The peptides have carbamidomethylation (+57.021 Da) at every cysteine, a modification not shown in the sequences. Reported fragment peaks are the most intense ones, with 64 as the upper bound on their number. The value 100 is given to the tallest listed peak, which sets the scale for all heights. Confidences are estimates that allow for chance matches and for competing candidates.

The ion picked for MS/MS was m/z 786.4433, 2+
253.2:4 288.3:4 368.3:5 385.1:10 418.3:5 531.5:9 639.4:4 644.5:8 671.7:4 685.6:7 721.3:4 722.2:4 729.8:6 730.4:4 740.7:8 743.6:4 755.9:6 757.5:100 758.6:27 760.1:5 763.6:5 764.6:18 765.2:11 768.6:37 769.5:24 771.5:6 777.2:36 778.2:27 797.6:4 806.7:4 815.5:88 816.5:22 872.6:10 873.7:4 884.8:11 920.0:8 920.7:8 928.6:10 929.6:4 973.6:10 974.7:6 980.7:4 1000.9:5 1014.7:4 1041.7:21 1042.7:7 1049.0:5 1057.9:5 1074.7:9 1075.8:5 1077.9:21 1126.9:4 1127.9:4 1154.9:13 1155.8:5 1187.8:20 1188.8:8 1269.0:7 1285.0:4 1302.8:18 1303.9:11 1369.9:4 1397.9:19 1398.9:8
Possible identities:
1) LRDLTTDLIINER (secure)
Mods: none; Formula: C67H118N20O23; Monoisotopic mass: 1570.8679 Da; Precursor error: +2.7 ppm; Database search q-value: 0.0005; Source protein: Large ribosomal subunit protein bL17 (rplQ, P20277); Location: 17-29; Species: Bacillus subtilis; Observed mass: 1570.872 Da; Cleavage: one end was not made by the enzyme
Annotation: y6 at 757.5; b7 at 815.5; p-H2O^2 at 777.2; y6 M+1 at 758.6; b7 M+1 at 816.5; b9 at 1041.7; y10 at 1187.8; b12 at 1397.9; y11 at 1302.8; b10 at 1154.9; y11 M+1 at 1303.9; y8 at 973.6; b8 at 928.6; y7 at 872.6; y9 at 1074.7; y4 at 531.5; b12 M+1 at 1398.9; y10 M+1 at 1188.8; y5 at 644.5; b9 M+1 at 1042.7; y8 M+1 at 974.7; y9 M+1 at 1075.8; b3-NH3 at 368.3; b10 M+1 at 1155.8; y3 at 418.3; b8 M+1 at 929.6; y7 M+1 at 873.7; b7-H2O at 797.6; a12 at 1369.9; a10 at 1126.9; b2-NH3 at 253.2

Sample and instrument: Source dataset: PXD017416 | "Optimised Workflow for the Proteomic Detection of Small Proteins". This sample is of Bacillus subtilis subsp. subtilis str. 168 origin. Sample details: strain: 168 trp+; material: cells; extract: trypsin digest; method: LTQ Orbitrap Elite, CID. The digesting enzyme was trypsin. Spectra were acquired by CID fragmentation. Fragment tolerance: 0.5 m/z.